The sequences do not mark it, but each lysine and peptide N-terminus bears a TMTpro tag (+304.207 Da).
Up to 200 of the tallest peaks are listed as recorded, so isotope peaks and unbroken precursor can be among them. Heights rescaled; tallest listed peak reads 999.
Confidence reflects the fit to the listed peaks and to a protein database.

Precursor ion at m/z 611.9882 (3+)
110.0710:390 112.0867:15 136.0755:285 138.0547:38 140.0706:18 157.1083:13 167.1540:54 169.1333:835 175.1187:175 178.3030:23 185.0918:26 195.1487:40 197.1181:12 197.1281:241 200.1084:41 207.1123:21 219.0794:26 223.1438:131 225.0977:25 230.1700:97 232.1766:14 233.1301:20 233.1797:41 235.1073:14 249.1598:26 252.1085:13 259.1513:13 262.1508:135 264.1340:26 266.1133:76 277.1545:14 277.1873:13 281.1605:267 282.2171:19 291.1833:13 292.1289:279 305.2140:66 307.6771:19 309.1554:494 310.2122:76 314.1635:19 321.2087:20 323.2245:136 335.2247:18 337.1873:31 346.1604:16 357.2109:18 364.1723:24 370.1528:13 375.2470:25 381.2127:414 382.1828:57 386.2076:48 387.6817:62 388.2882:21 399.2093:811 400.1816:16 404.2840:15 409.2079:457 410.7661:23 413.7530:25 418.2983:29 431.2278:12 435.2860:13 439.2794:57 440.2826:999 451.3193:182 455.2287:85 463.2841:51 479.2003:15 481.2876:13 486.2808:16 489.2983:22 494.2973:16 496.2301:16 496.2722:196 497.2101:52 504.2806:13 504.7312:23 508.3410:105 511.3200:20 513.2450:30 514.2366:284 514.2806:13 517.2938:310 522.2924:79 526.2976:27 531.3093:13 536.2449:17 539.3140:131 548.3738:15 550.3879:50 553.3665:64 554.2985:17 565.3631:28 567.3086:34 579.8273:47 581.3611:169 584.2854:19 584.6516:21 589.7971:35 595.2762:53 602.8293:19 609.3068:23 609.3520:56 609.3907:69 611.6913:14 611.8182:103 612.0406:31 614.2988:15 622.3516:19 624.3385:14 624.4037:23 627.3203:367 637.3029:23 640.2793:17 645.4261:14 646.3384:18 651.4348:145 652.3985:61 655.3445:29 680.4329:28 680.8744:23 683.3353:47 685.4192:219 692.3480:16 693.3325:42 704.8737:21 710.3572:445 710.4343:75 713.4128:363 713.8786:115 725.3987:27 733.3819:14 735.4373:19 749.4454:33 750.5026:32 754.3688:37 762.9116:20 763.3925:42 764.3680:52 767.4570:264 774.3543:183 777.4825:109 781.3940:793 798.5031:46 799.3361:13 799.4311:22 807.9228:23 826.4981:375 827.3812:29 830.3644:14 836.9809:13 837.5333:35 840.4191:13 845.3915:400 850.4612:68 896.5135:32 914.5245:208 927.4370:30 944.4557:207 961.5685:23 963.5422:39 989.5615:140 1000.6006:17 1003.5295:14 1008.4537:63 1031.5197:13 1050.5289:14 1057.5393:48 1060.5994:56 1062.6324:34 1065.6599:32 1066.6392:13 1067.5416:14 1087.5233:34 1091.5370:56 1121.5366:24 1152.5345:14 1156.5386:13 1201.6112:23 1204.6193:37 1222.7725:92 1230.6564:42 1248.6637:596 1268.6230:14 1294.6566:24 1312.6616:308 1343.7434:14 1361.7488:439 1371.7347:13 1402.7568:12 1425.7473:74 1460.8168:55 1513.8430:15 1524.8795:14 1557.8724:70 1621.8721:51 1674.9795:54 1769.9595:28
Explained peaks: 175.1187 y1+ +R; 262.1508 y2+ +S; 399.2093 y3+ +H; 200.1084 y3++; 514.2366 y4+ +D; 627.3203 y5+ +L; 314.1635 y5++; 774.3543 y6+ +M(ox); 387.6817 y6++; 845.3915 y7+ +A; 1008.4537 y8+ +Y; 504.7312 y8++; 1121.5366 y9+ +L; 517.2938 b2+ +Q(-nh3)T; 713.4128 b4+ +PV; 826.4981 b5+ +L; 989.5615 b6+ +Y; 1060.5994 b7+ +A; 157.1083 y1-H2O+; 382.1828 y3-NH3+; 496.2301 y4-H2O+; 497.2101 y4-NH3+; 609.3068 y5-H2O+; 710.3572 y6-CH4SO+; 781.3940 y7-CH4SO+; 827.3812 y7-H2O+; 944.4557 y8-CH4SO+; 1057.5393 y9-CH4SO+; 489.2983 a2+; 685.4192 a4+; 798.5031 a5+; 961.5685 a6+; 310.2122 int PVL; 110.0710 immonium H; 112.0867 immonium R-NH3; 136.0755 immonium Y; 305.2140 whole tag
Interpretation: Q(-nh3)TPVLYAM(ox)LDHSR (75%); anything else (25%)
Measured neutral mass: 1832.943 Da

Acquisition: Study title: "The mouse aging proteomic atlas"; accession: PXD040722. Sample origin: Mus musculus. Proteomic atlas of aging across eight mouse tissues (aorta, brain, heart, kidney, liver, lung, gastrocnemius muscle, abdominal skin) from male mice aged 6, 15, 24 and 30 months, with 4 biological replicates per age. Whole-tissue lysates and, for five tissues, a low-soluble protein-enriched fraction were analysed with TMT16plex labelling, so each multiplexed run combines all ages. Experimental condition: strain: C57BL/6J; genotype: wild type; mixed in run: ages 6, 15, 24 and 30 months. enzyme=trypsin. Analysis was carried out on Orbitrap Fusion Lumos.